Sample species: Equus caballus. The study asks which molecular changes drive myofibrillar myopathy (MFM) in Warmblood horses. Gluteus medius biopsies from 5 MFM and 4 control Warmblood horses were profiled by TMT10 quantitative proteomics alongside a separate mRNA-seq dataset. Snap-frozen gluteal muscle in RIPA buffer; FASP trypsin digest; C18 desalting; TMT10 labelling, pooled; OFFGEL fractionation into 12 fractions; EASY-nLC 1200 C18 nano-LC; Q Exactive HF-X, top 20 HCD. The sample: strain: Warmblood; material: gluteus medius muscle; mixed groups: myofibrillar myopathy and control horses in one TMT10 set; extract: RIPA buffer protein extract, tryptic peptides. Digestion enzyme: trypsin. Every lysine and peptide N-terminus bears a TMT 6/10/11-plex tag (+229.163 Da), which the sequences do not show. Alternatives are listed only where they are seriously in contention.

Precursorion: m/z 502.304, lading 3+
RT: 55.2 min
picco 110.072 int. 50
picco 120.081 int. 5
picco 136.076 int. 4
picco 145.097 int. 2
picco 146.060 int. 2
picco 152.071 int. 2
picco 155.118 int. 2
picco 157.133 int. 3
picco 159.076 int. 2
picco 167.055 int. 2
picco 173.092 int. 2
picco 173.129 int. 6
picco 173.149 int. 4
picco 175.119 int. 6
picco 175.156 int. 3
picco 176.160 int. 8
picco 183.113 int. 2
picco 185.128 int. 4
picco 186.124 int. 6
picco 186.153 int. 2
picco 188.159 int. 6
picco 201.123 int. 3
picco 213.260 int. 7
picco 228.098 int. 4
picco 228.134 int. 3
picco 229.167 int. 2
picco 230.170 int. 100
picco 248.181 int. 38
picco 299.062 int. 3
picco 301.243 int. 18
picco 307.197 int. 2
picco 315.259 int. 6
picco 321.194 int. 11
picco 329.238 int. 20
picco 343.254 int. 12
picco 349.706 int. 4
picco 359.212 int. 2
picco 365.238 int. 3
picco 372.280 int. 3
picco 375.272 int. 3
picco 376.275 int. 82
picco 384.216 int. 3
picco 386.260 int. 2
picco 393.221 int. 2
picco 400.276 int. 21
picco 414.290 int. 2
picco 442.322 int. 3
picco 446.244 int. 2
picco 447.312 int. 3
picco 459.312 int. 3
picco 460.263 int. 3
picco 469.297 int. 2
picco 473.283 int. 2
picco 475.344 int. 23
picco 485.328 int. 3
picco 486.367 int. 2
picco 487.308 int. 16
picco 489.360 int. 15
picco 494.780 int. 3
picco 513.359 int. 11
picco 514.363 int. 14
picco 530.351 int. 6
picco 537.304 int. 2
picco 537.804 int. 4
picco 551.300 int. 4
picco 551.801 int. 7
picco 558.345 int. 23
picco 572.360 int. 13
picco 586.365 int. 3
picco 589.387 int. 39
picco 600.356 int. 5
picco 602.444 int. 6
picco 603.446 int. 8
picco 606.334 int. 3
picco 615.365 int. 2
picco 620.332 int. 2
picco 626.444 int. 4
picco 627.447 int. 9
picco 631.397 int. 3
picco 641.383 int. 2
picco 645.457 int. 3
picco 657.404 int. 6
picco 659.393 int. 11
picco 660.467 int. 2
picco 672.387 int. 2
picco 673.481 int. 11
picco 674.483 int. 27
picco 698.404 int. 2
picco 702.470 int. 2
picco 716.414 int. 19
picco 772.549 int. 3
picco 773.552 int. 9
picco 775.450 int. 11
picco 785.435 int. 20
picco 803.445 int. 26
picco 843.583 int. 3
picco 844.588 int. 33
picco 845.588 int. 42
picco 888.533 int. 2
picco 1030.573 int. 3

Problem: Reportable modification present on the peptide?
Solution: No reportable modification.

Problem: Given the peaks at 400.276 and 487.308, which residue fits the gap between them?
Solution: With a residue mass of 87.032, serine (S) matches the gap of 87.032.

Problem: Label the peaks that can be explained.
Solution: 376.275 = y1 +K, 475.344 = y2 +V, 589.387 = y3 +N, 702.470 = y4 +I, 343.254 = b1 +L, 400.276 = b2 +G, 487.308 = b3 +S, 558.345 = b4 +A, 659.393 = b5 +T, 716.414 = b6 +G, 803.445 = b7 +S, 1030.573 = b9 +IN, 572.360 = y3-NH3, 469.297 = b3-H2O, 641.383 = b5-H2O, 698.404 = b6-H2O, 785.435 = b7-H2O, 315.259 = a1, 372.280 = a2, 459.312 = a3, 530.351 = a4, 631.397 = a5, 775.450 = a7, 230.170 = intact tag

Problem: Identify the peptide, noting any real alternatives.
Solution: LGSATGSINVK (confidence 99%)

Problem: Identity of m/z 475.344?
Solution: Ion: y2. m/z: 475.344. Corresponds to the last 2 residues (VK), charge 1+.

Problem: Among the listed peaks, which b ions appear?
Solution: b1, b2, b3, b4, b5, b6, b7 and b9.

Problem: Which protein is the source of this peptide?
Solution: Titin (TTN, A0A5F5PKC5), residues 15355 to 15365.